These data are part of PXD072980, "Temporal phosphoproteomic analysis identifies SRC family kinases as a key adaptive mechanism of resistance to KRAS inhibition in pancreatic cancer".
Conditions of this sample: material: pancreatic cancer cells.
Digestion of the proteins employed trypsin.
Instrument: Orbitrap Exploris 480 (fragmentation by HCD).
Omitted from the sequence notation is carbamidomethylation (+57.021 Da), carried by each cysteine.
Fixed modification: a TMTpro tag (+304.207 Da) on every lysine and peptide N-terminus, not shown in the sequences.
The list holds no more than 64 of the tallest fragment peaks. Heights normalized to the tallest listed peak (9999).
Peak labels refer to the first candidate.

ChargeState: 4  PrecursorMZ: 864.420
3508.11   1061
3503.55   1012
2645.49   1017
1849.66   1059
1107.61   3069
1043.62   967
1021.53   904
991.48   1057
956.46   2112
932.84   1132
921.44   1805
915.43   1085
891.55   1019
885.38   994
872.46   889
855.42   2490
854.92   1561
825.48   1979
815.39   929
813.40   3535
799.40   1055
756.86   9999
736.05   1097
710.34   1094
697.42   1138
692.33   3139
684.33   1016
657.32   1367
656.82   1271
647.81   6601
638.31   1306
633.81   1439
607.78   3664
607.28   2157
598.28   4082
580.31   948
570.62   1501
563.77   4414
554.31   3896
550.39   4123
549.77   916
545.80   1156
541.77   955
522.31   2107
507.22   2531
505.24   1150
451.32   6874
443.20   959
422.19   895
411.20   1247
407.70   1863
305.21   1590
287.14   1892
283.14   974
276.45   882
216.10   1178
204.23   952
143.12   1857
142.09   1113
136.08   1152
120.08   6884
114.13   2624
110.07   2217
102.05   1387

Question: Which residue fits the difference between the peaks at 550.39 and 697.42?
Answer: The residue mass of methionine (M) with oxidation is 147.04, which matches the gap of 147.03.

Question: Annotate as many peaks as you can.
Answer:
y1 +K 451.32
y2 +V 550.39
y3 +M(ox) 697.42
y4 +Q 825.48
y7 +PAN 1107.61
y7(2+) 554.31
b4 885.38
b4(2+) 443.20
b5(2+) +Q 507.22
b6(2+) +L 563.77
b7(2+) +S 607.28
b8(2+) +V 656.82
b9(2+) +A 692.33
b10(2+) +E 756.86
b11(2+) +I 813.40
b14(2+) +TNA 956.46
y7-64 1043.62
y7-64(2+) 522.31
y7-17(2+) 545.80
b7-18(2+) 598.28
b8-18(2+) 647.81
b12-18(2+) 854.92
int TN 216.10
int PAN 283.14
int TNA 287.14
int PANQ 411.20
imm(E) 102.05
imm(H) 110.07
imm(F) 120.08
imm(Y) 136.08
cleaved tag 305.21
b8(2+) 13C 657.32
b12-18(2+) 13C 855.42

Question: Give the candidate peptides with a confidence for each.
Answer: {"AY(ph)HEQLSVAEITNACFEPANQM(ox)VK": 0.99}

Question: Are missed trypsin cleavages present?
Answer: It has none.

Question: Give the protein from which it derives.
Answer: Tubulin alpha-1A chain (TUBA1A, Q71U36), residues 281 to 304; number of other genes with the same peptide: 4.

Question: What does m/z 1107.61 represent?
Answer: Ion: y7. m/z: 1107.61. Corresponds to the last 7 residues (PANQMVK), charge 1+.

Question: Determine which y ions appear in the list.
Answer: y1, y2, y3, y4 and y7.